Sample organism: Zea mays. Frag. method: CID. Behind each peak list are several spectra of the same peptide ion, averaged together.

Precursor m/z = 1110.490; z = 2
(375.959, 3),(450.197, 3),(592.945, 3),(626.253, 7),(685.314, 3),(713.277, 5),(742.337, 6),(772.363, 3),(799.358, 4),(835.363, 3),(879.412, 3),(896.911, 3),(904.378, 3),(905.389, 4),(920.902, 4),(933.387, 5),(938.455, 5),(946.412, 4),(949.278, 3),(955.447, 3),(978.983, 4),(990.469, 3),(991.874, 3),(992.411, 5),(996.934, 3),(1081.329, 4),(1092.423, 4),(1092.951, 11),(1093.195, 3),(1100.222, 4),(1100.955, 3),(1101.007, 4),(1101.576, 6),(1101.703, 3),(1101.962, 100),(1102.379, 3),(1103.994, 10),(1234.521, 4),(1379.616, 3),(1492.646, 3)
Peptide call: QDHYVSDTGDVVYYQTDSK
Confidence in the match: 60%
Ion assignments: 626.25: b5-NH3, 713.28: b6-NH3, 904.38: y7, 946.41: b8, 1101.96: prec-NH3++